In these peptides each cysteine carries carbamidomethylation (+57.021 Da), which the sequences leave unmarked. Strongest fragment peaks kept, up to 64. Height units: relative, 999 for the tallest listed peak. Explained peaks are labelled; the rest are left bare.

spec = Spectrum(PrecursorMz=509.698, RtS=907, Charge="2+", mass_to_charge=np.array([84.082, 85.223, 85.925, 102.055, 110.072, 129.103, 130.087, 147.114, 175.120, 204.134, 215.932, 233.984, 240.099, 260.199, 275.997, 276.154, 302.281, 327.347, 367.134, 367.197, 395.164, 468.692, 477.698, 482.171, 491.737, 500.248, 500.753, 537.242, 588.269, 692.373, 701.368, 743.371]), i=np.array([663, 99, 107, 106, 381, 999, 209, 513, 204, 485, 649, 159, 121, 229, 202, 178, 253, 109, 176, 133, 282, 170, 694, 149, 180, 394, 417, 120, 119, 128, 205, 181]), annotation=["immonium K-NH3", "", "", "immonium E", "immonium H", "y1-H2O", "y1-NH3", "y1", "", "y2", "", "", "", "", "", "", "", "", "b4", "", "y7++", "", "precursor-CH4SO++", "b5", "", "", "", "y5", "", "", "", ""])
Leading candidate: GGDHDGM[Oxidation]EGK
Certainty: 99%
Chemical formula: C38H59N13O18S | From protein: NADH dehydrogenase [ubiquinone] 1 beta subcomplex subunit 7 (Esi_0355_0019, D7FZ56) | Position in protein: 2-11 | Species: Ectocarpus siliculosus

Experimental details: The biological source of the sample is Ectocarpus siliculosus. Experimental condition: strain: Ec32; material: histones from isolated nuclei; extract: acid-extracted histones, SDS-PAGE gel band, protease digest. Digestion was done with trypsin. Fragment spectra were generated by HCD and measured on Q Exactive HF-X.